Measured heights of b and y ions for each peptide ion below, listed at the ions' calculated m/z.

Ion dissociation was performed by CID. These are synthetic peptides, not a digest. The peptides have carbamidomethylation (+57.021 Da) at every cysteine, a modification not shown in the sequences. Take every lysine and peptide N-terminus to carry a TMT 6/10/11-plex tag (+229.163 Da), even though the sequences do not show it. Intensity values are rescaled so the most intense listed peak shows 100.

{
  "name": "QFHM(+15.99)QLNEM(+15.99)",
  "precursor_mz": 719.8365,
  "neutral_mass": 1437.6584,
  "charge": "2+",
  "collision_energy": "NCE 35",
  "msms": [[637.313, 100.00, "b8^2+"], [572.792, 36.67, "b7^2+"], [1030.534, 20.00, "b6"], [642.356, 16.66, "b3"], [515.771, 13.33, "b6^2+"], [459.229, 10.00, "b5^2+"], [541.226, 10.00, "y8^2+"], [789.392, 10.00, "b4"], [917.450, 10.00, "b5"], [409.139, 6.67, "y3"], [505.297, 6.67, "b2"], [797.317, 6.67, "y6"], [1144.577, 6.67, "b7"], [522.223, 3.33, "y4"]]
}

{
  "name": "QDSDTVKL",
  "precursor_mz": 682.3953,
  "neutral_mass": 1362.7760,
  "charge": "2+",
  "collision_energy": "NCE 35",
  "msms": [[616.848, 100.00, "b7^2+"], [473.256, 77.00, "b2"], [891.535, 64.01, "y6"], [675.315, 58.01, "b4"], [689.476, 52.00, "y4"], [489.360, 28.00, "y2"], [1006.562, 22.00, "y7"], [875.431, 16.00, "b6"], [358.229, 15.00, "b1"], [588.428, 9.00, "y3"], [776.362, 9.00, "b5"], [560.288, 7.00, "b3"], [804.503, 7.00, "y5"], [402.755, 1.00, "y5^2+"], [503.785, 1.00, "y7^2+"]]
}

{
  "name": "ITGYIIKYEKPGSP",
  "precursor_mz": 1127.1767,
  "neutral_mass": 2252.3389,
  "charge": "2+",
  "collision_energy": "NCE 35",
  "msms": [[949.092, 100.00, "b10^2+"], [1069.645, 49.00, "b13^2+"], [777.471, 13.00, "b5"], [1026.129, 12.00, "b12^2+"], [1539.919, 12.00, "b9"], [890.555, 10.00, "b6"], [1247.813, 10.00, "b7"], [1363.799, 9.00, "y8"], [664.387, 8.00, "b4"], [714.435, 8.00, "y5"], [956.053, 8.00, "y13^2+"], [1006.541, 8.00, "y7"], [501.323, 4.00, "b3"], [770.463, 4.00, "b9^2+"], [1410.876, 4.00, "b8"], [1476.883, 4.00, "y9"], [738.945, 3.00, "y9^2+"], [843.477, 3.00, "y6"], [905.529, 3.00, "y12^2+"], [1589.967, 3.00, "y10"], [682.403, 2.00, "y8^2+"], [877.019, 2.00, "y11^2+"], [997.618, 2.00, "b11^2+"], [1897.177, 2.00, "b10"], [1911.099, 2.00, "y13"], [444.302, 1.00, "b2"], [624.410, 1.00, "b7^2+"], [705.942, 1.00, "b8^2+"], [1810.052, 1.00, "y12"]]
}

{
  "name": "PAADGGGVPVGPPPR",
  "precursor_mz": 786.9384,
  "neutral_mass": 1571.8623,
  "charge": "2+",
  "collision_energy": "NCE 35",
  "msms": [[755.389, 100.00, "b7"], [989.553, 87.99, "y11"], [584.324, 70.02, "b4"], [854.457, 36.01, "b8"], [719.420, 24.00, "y7"], [1104.580, 16.00, "y12"], [398.260, 13.00, "b2"], [588.312, 12.00, "y13^2+"], [1107.600, 11.00, "b11"], [1175.617, 11.00, "y13"], [469.297, 9.00, "b3"], [1050.578, 9.00, "b10"], [523.299, 7.00, "y5"], [932.531, 6.00, "y10"], [466.277, 5.00, "y4"], [1246.654, 5.00, "y14"], [641.346, 4.00, "b5"], [698.367, 4.00, "b6"], [875.510, 4.00, "y9"], [1398.758, 3.00, "b14"], [818.488, 2.00, "y8"], [951.510, 2.00, "b9"], [369.224, 1.00, "y3"], [466.769, 1.00, "y10^2+"], [622.367, 1.00, "y6"]]
}

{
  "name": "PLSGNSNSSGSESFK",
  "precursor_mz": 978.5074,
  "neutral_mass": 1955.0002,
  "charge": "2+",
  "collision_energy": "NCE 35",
  "msms": [[610.376, 100.00, "y3"], [376.276, 91.99, "y1"], [883.472, 62.99, "y6"], [899.478, 58.98, "b7"], [440.307, 58.01, "b2"], [698.403, 50.98, "b5"], [527.339, 48.00, "b3"], [1057.536, 43.99, "y8"], [523.344, 37.99, "y2"], [1258.611, 34.01, "y10"], [1429.676, 33.01, "y12"], [1346.639, 31.01, "b12"], [739.419, 24.00, "y4"], [785.435, 23.00, "b6"], [826.451, 23.00, "y5"], [1516.708, 23.00, "y13"], [1171.579, 22.00, "y9"], [584.361, 21.00, "b4"], [1073.542, 17.00, "b9"], [1217.596, 15.00, "b11"], [1433.671, 15.00, "b13"], [986.510, 13.00, "b8"], [1580.739, 13.00, "b14"], [758.857, 12.00, "y13^2+"], [1372.654, 10.00, "y11"], [1130.564, 9.00, "b10"], [529.272, 4.00, "y8^2+"], [586.293, 4.00, "y9^2+"], [327.223, 3.00, "b1"], [1629.792, 3.00, "y14"]]
}

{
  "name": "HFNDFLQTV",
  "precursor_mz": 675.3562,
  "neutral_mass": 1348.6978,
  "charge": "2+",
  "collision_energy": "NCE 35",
  "msms": [[616.817, 100.00, "b8^2+"], [566.293, 60.99, "b7^2+"], [607.345, 38.99, "y5"], [1003.520, 33.01, "b6"], [502.264, 22.00, "b6^2+"], [890.436, 14.00, "b5"], [1131.578, 13.00, "b7"], [445.722, 10.00, "b5^2+"], [743.367, 6.00, "b4"], [347.193, 5.00, "y3"], [372.187, 5.00, "b4^2+"], [628.340, 4.00, "b3"], [219.134, 3.00, "y2"], [460.277, 2.00, "y4"], [514.298, 2.00, "b2"], [367.229, 1.00, "b1"]]
}

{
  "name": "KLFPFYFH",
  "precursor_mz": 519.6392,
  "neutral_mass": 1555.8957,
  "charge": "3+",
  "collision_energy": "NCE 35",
  "msms": [[701.420, 100.00, "b7^2+"], [627.886, 52.00, "b6^2+"], [546.354, 20.00, "b5^2+"], [424.294, 11.00, "b3^2+"], [156.077, 7.00, "y1"], [710.330, 7.00, "y5"], [303.145, 5.00, "y2"], [350.760, 3.00, "b2^2+"], [472.820, 2.00, "b4^2+"], [700.512, 2.00, "b2"], [847.581, 2.00, "b3"], [294.218, 1.00, "b1^2+"], [466.208, 1.00, "y3"]]
}

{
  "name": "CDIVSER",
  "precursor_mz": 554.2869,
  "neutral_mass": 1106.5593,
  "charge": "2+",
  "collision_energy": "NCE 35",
  "msms": [[505.228, 100.00, "b2"], [603.346, 83.98, "y5"], [933.455, 42.99, "b6"], [717.380, 40.99, "b4"], [618.312, 26.00, "b3"], [718.373, 22.00, "y6"], [175.119, 21.00, "y1"], [804.412, 15.00, "b5"], [490.262, 11.00, "y4"], [390.201, 9.00, "b1"], [391.194, 7.00, "y3"], [304.162, 4.00, "y2"], [245.635, 2.00, "y4^2+"]]
}

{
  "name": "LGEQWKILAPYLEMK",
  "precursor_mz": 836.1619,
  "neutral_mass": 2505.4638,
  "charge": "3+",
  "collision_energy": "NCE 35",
  "msms": [[749.443, 100.00, "y4"], [713.945, 64.99, "b8^2+"], [1009.559, 54.00, "y6"], [600.861, 27.00, "b6^2+"], [657.377, 25.00, "b4"], [1080.596, 17.00, "y7"], [1000.585, 9.00, "b13^2+"], [507.316, 8.00, "y2"], [636.359, 8.00, "y3"], [1082.616, 8.00, "y14^2+"], [1193.680, 7.00, "y8"], [376.276, 6.00, "y1"], [879.521, 6.00, "b11^2+"], [936.063, 6.00, "b12^2+"], [912.506, 4.00, "y5"], [989.584, 4.00, "y12^2+"], [1497.919, 4.00, "b9"], [529.318, 3.00, "b3"], [925.554, 3.00, "y11^2+"], [1306.764, 3.00, "y9"], [343.254, 2.00, "b1"], [505.283, 2.00, "y6^2+"], [797.990, 2.00, "b10^2+"], [1066.105, 2.00, "b14^2+"], [1313.798, 2.00, "b7"], [1426.882, 2.00, "b8"], [843.456, 1.00, "b5"]]
}

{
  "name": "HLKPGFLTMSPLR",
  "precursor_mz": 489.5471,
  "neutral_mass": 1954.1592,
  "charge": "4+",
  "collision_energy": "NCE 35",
  "msms": [[417.937, 100.00, "b7^3+"], [451.620, 98.00, "b8^3+"], [472.288, 66.02, "y4"], [480.313, 60.01, "b2"], [419.289, 58.98, "b3^2+"], [626.403, 56.01, "b7^2+"], [569.860, 39.99, "b6^2+"], [676.926, 39.99, "b8^2+"], [603.328, 37.99, "y5"], [380.243, 36.01, "b6^3+"], [524.311, 36.01, "b10^3+"], [704.376, 32.01, "y6"], [385.256, 30.00, "y3"], [559.805, 20.00, "y10^2+"], [352.692, 11.00, "y6^2+"], [409.234, 9.00, "y7^2+"], [742.447, 8.00, "b9^2+"], [302.168, 7.00, "y5^2+"], [467.816, 7.00, "b4^2+"], [594.356, 7.00, "b12^3+"], [495.300, 6.00, "b9^3+"], [331.220, 5.00, "b5^3+"], [496.326, 4.00, "b5^2+"], [236.648, 3.00, "y4^2+"], [279.862, 3.00, "b3^3+"], [367.229, 3.00, "b1"], [175.119, 2.00, "y1"], [193.132, 2.00, "y3^2+"], [288.203, 2.00, "y2"], [530.320, 2.00, "y12^3+"], [556.662, 2.00, "b11^3+"], [785.963, 2.00, "b10^2+"], [312.213, 1.00, "b4^3+"], [817.460, 1.00, "y7"]]
}

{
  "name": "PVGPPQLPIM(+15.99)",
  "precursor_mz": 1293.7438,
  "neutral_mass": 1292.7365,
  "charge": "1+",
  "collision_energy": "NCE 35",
  "msms": [[918.561, 100.00, "b7"], [1128.698, 50.98, "b9"], [805.477, 31.01, "b6"], [811.438, 13.00, "y7"], [868.460, 12.00, "y8"], [426.291, 5.00, "b2"], [483.313, 5.00, "b3"], [1015.614, 3.00, "b8"], [580.366, 2.00, "b4"]]
}